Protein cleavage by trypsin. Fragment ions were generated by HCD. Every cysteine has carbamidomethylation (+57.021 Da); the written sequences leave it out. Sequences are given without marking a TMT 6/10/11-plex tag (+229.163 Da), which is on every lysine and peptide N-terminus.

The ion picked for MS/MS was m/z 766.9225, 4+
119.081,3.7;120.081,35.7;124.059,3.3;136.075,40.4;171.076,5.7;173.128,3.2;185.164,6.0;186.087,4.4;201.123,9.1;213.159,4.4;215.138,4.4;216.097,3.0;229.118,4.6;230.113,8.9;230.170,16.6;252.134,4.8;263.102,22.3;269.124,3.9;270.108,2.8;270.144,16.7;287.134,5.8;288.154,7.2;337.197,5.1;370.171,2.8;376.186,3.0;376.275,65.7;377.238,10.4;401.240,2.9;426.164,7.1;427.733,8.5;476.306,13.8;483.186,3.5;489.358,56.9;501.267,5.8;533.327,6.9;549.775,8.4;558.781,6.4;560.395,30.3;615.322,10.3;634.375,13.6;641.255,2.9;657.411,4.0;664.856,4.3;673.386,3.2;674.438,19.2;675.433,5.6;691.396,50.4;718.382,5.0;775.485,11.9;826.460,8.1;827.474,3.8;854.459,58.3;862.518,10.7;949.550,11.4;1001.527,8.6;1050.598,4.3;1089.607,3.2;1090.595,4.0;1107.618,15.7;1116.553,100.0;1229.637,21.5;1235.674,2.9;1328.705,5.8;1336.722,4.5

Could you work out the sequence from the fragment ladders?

The precursor has m/z 766.9225 and charge 4+, which gives a neutral mass of 3063.661 Da.

The y ladder begins at 19.018 (water plus a proton) and is read from the C-terminus:
y1 376.275: +357.257 = K(+229.16)
y2 489.358: +113.083 = L/I
y3 560.395: +71.037 = A
y4 674.438: +114.043 = N
y5 775.485: +101.047 = T
y6 862.518: +87.033 = S
y7 949.550: +87.032 = S
y8 1050.598: +101.048 = T
y9 1107.618: +57.020 = G
y10 1235.674: +128.056 = Q
y11 1336.722: +101.048 = T
From the final y ion to the whole peptide (MH+): 1727.95 = an unread stretch

Take a proton (1.007) as the start and read the b series from the N-terminus:
b1 377.238: +376.231 = F with the terminal +229.16
b2 476.306: +99.068 = V
b3 533.327: +57.021 = G
b4 634.375: +101.048 = T
b5 691.396: +57.021 = G
b6 854.459: +163.063 = Y
b7 1001.527: +147.068 = F
b8 1116.553: +115.026 = D
b9 1229.637: +113.084 = L/I
b10 1328.705: +99.068 = V

Between the cleavages of b 1328.705 and y 1336.722, by the precursor mass: 400.25 = an unread stretch

Result: FVGTGYFDLV{400.25}TQGTSSTNALK, incomplete where a mass is shown. Leu and Ile weigh the same, so both are written L.

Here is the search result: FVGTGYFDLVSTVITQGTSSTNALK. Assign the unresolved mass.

400.25: STVI, 400.232 by calculation
The peptide's calculated mass is 3063.653 Da.

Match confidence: 0.99
Fragment annotation: 120.081: Imm-F, 136.075: Imm-Y, 173.128: int TV-CO, 185.164: int LV-CO, 186.087: int QG, 201.123: int TV, 213.159: int LV, 215.138: int IT, 216.097: int TN, 229.118: int DL, 230.113: int TQ, 230.170: cleaved tag, 263.102: int FD, 269.124: int TQG-H2O, 270.144: int VST-H2O, 287.134: int TQG, 288.154: int VST, 376.186: int FDL, 376.275: y1, 377.238: b1, 401.240: int LVST, 426.164: int YFD, 476.306: b2, 483.186: int GYFD, 489.358: y2, 533.327: b3, 560.395: y3, 634.375: b4, 657.411: y4-NH3, 673.386: b5-H2O, 674.438: y4, 691.396: b5, 775.485: y5, 826.460: a6, 854.459: b6, 862.518: y6, 949.550: y7, 1001.527: b7, 1050.598: y8, 1089.607: y9-H2O, 1090.595: y9-NH3, 1107.618: y9, 1116.553: b8, 1229.637: b9, 1235.674: y10, 1328.705: b10, 1336.722: y11